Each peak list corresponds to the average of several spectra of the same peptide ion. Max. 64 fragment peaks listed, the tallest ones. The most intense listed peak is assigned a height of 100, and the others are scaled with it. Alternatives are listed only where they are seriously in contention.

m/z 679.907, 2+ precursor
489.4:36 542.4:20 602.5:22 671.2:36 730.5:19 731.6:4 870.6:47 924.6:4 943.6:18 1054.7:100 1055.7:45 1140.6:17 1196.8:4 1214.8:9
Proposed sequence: [+304.2054]-IALQSPAGAAR
Probability: 90%
Modifications: an iTRAQ 8-plex tag on the N-terminus
Monoisotopic mass: 1357.7985 Da
Source protein: ATP-dependent Clp protease proteolytic subunit-related protein 2, chloroplastic (CLPR2, Q9XJ36)
Residues: 190-200
Order taken from the database: I1-A2, P6-R11
Annotated peaks: y6 at 542.4 | y9 at 870.6 | b2 at 489.4 | b3 at 602.5 | b4 at 730.5 | y10-NH3 at 924.6 | precursor-H2O++ at 671.2 | b4 isotope at 731.6

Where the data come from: In terms of species, the sample is from Arabidopsis thaliana. MS2 fragmentation method: CID. Fragment m/z values are accurate only to about 0.5.